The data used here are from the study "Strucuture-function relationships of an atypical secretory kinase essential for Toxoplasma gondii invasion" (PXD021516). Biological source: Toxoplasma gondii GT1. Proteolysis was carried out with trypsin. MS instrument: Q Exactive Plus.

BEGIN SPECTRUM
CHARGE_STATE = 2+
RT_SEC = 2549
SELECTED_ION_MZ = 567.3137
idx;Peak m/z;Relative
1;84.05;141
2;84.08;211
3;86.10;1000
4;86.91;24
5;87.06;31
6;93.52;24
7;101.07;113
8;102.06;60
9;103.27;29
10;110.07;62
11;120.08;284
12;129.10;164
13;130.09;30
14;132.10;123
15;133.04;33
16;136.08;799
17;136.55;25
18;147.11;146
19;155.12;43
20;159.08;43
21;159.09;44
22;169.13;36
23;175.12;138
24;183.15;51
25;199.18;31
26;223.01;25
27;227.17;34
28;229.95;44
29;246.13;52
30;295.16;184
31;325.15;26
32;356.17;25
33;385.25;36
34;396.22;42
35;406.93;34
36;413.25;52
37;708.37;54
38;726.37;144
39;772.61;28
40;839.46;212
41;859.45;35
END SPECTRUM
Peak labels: 132.10 [y(1)] | 295.16 [y(2)] | 413.25 [b(4)] | 726.37 [b(7)] | 839.46 [b(8)] | 396.22 [b(4)-17] | 708.37 [b(7)-18] | 385.25 [a(4)] | 84.05 [immonium E-18] | 84.08 [immonium K-17] | 86.10 [immonium L/I] | 87.06 [immonium N] | 102.06 [immonium E] | 136.08 [immonium Y]
Assignment: KGNIPESLYL
P(correct): 0.90
Next best: none
Calculated monoisotopic mass: 1132.6128 Da; Precursor error: +0.0 ppm; Cleavages seen: 4 of 9; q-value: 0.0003; From protein: 26S proteasome regulatory subunit 4 homolog (TGGT1_267080, A0A125YSZ9)